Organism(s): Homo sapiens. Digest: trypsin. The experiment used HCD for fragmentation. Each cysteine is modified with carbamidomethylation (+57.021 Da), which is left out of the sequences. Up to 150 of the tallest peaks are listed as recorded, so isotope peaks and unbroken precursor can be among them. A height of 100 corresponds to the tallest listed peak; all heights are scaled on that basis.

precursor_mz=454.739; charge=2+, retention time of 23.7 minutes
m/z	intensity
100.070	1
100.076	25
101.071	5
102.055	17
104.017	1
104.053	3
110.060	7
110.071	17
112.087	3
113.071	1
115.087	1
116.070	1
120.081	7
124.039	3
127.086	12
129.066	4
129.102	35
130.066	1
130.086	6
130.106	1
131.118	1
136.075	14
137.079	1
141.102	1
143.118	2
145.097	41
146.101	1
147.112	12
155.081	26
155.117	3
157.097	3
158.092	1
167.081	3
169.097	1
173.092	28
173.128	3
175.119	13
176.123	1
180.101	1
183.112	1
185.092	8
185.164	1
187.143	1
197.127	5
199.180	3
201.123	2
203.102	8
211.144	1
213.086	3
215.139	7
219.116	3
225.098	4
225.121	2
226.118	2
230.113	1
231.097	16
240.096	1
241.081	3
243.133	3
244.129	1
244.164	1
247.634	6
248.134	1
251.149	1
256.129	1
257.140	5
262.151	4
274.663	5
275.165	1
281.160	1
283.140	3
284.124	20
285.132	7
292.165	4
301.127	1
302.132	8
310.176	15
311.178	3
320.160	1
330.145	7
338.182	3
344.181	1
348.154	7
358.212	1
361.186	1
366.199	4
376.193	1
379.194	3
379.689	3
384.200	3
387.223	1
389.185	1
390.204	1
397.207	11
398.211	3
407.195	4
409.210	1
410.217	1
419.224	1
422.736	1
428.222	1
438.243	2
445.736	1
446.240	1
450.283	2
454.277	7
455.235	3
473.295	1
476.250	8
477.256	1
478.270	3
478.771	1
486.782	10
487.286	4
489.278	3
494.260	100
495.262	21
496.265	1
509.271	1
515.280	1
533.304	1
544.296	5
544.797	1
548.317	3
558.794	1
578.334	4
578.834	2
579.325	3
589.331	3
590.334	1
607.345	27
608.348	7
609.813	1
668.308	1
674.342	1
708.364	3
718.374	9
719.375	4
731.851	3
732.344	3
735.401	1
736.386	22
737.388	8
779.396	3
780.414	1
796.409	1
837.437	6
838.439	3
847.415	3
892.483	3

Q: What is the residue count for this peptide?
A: Peptide length = 8 residues.

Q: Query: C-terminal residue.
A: That is lysine (K).

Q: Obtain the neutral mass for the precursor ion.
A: 907.463 Da, the result of (m/z minus 1.00728) times 2.

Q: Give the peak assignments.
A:
y1: 147.112
y2: 310.176
y3: 397.207
y4: 494.260
y4²⁺: 247.634
y5: 607.345
y6: 736.386
y7: 837.437
y7²⁺: 419.224
b2: 173.092
b3: 302.132
y1-H2O: 129.102
y1-NH3: 130.086
y2-H2O: 292.165
y3-H2O: 379.194
y4-H2O: 476.250
y5-H2O: 589.331
y6-H2O: 718.374
b2-H2O: 155.081
b3-H2O: 284.124
a2: 145.097
parent-H2O²⁺: 445.736
int. PS-CO: 157.097
int. PS-H2O: 167.081
int. PS: 185.092
int. TQ(deam)-CO: 203.102
int. IP: 211.144
int. TQ(deam)-H2O: 213.086
int. Q(deam)I-CO: 215.139
int. TQ(deam): 231.097
int. Q(deam)I: 243.133
int. PSY-H2O: 330.145
int. TQ(deam)I: 344.181
int. PSY: 348.154
Y immonium: 136.075
y1-H2O M+1: 130.106
Y immonium M+1: 137.079
a2 M+1: 146.101
y4²⁺ M+1: 248.134
y2 M+1: 311.178
y3 M+1: 398.211
parent-H2O²⁺ M+1: 446.240
y4-H2O M+1: 477.256
y4 M+1: 495.262
y4 M+2: 496.265
y5-H2O M+1: 590.334
y5 M+1: 608.348
y6-H2O M+1: 719.375
y6 M+1: 737.388
y7 M+1: 838.439

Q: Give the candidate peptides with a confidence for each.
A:
1. ATQ(deam)IPSYK - almost certain, 99%

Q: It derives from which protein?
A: Prostatic acid phosphatase (ACP3, P15309), residues 274 to 281.

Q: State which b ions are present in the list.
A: b2 and b3.